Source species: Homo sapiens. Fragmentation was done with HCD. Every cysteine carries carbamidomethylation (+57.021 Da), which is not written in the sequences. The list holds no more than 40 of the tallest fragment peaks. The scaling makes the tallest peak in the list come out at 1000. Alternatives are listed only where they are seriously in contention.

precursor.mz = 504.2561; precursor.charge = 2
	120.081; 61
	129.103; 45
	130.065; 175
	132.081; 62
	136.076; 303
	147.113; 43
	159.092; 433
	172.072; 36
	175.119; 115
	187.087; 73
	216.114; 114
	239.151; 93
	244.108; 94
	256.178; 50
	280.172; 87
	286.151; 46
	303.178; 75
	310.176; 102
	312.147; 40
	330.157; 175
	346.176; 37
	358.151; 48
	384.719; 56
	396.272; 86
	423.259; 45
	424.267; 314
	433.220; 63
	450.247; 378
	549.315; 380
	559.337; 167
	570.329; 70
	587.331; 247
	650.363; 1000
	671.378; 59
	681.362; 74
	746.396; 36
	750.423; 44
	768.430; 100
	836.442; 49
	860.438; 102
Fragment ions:
ion	m/z
y1 +R	175.12
y2 +Q	303.18
y3 +F	450.25
y4 +V	549.32
y5 +T	650.36
y6 +W	836.44
b3 +GGG	172.07
b4 +W	358.15
y2-NH3	286.15
y3-NH3	433.22
a4	330.16
internal GW-CO	216.11
internal GW	244.11
immonium F	120.08
immonium W	159.09
Hits: {"GGGWTVFQR": "firm"}
Molecular formula: C46H66N14O12
Calculated mass: 1006.4985 Da
Error: -0.8 ppm
Cleavages seen: 6 of 8
Precursor neutral mass: 1006.498 Da
Stretches of unproven order: none